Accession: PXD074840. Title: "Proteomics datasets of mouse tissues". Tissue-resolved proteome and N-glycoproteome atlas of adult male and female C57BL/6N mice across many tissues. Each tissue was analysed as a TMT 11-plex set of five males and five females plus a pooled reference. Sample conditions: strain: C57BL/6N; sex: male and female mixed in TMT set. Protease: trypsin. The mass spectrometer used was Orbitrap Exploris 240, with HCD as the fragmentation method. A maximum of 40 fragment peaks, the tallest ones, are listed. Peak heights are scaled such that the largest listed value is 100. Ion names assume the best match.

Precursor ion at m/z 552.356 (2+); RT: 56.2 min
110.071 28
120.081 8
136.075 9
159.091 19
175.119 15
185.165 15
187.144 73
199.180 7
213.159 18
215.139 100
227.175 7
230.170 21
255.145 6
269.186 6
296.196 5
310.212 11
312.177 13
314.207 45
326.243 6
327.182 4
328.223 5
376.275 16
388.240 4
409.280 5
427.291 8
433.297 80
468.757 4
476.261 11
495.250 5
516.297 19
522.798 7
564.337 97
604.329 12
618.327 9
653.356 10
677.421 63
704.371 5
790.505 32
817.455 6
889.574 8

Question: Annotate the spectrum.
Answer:
- 376.275: y1 +K[TMT6plex]
- 433.297: y2 +G
- 564.337: y3 +M
- 677.421: y4 +L
- 790.505: y5 +L
- 889.574: y6 +V
- 215.139: b2 +TL
- 314.207: b3 +V
- 427.291: b4 +L
- 296.196: b3-H2O
- 409.280: b4-H2O
- 187.144: a2
- 185.165: int. LV-CO
- 199.180: int. LL-CO
- 213.159: int. LV
- 227.175: int. LL
- 326.243: int. LVL
- 230.170: whole tag

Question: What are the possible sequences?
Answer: TLVLLMGK[TMT6plex]
Estimated probability: 0.99
Not ruled out: n/a

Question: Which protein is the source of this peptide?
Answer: Profilin-1 (Pfn1, P62962), residues 109 to 116.

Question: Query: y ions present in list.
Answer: y1, y2, y3, y4, y5 and y6.

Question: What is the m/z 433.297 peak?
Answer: You are looking at y2 at m/z 433.297, which corresponds to the last 2 residues (GK), charge 1+.